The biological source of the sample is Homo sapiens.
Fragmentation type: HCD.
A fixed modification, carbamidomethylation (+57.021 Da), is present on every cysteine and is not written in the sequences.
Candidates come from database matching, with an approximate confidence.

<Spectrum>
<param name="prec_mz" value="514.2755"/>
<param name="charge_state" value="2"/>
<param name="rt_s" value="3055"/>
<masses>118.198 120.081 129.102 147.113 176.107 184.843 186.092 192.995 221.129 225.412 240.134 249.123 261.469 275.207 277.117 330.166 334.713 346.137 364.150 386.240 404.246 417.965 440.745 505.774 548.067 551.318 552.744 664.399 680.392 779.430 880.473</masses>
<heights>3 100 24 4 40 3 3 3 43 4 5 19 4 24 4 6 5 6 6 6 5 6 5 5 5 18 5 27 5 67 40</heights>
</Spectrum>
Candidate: FTDLFEKK (confidence 0.99)
Bonds covered: 7 of 7
Protein: Casein kinase I isoform gamma-1 (CSNK1G1, Q9HCP0)
Measured neutral mass: 1026.536 Da
Order not shown by the fragments: none
Explained peaks: 120.081 = imm F; 129.102 = y(1)-H2O; 147.113 = y(1); 221.129 = a(2); 249.123 = b(2); 275.207 = y(2); 277.117 = int(FE); 330.166 = int(TDL); 346.137 = b(3)-H2O; 364.150 = b(3); 386.240 = y(3)-H2O; 404.246 = y(3); 440.745 = y(7)^2; 551.318 = y(4); 664.399 = y(5); 779.430 = y(6); 880.473 = y(7)